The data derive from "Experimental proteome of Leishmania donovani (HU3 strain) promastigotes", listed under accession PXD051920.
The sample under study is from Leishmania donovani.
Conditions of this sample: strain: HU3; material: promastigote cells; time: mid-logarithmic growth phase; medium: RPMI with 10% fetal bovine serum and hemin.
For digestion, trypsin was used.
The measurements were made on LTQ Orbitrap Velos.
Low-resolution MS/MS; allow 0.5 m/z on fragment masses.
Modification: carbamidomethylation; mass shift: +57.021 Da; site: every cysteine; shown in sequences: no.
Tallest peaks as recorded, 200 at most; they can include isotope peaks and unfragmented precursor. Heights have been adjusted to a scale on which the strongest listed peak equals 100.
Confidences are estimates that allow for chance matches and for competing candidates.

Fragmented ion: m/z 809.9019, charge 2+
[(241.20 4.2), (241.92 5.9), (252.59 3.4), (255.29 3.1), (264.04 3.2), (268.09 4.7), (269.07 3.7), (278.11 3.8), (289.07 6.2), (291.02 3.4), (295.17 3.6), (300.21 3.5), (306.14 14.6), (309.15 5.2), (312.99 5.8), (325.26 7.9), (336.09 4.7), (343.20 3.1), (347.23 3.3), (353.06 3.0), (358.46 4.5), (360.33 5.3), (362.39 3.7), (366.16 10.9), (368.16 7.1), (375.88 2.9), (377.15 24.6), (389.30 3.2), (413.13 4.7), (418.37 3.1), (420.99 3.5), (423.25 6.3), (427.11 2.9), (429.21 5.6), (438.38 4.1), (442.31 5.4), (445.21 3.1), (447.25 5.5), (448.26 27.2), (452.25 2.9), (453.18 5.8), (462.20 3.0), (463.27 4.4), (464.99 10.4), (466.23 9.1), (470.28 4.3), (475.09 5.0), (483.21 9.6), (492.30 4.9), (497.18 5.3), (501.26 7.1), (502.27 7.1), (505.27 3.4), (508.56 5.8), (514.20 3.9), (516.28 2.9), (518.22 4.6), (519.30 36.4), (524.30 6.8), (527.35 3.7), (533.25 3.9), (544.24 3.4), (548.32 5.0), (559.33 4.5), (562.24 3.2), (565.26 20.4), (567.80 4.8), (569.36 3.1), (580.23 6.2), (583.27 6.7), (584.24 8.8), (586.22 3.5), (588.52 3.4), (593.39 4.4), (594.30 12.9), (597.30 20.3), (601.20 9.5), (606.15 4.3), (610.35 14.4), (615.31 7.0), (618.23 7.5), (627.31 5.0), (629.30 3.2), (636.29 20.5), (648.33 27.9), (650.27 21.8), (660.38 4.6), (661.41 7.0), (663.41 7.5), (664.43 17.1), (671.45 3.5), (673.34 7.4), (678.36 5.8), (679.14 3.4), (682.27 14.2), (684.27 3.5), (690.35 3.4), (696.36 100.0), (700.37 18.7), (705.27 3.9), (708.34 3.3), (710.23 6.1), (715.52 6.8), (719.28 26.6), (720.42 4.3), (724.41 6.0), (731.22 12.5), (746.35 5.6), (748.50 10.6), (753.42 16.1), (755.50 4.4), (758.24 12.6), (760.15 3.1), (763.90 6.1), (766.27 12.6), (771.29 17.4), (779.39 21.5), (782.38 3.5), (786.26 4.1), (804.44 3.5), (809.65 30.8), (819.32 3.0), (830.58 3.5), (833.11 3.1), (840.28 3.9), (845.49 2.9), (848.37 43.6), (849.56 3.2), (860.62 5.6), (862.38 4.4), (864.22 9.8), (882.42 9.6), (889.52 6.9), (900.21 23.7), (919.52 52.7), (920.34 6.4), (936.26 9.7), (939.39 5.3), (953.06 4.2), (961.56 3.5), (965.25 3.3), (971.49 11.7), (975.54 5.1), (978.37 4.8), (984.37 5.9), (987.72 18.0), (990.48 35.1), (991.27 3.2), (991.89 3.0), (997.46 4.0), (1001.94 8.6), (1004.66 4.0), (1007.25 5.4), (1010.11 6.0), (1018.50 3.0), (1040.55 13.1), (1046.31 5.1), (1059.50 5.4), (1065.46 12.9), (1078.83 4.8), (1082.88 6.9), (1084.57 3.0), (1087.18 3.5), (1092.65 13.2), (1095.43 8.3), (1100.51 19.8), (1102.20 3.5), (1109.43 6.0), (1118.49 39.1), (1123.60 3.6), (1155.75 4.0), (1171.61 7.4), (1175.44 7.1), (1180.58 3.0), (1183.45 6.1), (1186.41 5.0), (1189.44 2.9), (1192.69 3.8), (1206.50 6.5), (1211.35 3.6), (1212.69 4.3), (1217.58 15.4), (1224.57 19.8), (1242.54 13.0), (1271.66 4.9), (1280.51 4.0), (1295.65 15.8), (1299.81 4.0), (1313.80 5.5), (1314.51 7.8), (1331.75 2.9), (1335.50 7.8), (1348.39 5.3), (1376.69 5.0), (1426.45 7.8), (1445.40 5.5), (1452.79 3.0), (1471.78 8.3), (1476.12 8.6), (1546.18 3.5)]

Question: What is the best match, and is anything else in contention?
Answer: ASTAAVQAAEAEAAAMR - 99%

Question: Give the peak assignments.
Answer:
  306.14 y2
  377.15 y3
  448.26 y4
  483.21 b6-H2O
  502.27 y5-NH3
  519.30 y5
  629.30 b7
  648.33 y6
  682.27 b8-H2O
  700.37 b8
  719.28 y7
  720.42 y7 iso1
  753.42 b9-H2O
  771.29 b9
  848.37 y8
  849.56 y8 iso1
  882.42 b10-H2O
  919.52 y9
  920.34 y9 iso1
  971.49 b11
  990.48 y10
  1100.51 b12
  1118.49 y11
  1171.61 b13
  1217.58 y12
  1224.57 b14-H2O
  1242.54 b14
  1295.65 b15-H2O

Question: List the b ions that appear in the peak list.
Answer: b7, b8, b9, b11, b12, b13 and b14.

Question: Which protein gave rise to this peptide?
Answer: Uncharacterized protein (CGC20_18195, A0A504Y1Q8), residues 64 to 80.

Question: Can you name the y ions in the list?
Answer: y2, y3, y4, y5, y6, y7, y8, y9, y10, y11 and y12.

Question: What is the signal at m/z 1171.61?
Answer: For m/z 1171.61, the assignment is b13: the first 13 residues (ASTAAVQAAEAEA), charge 1+.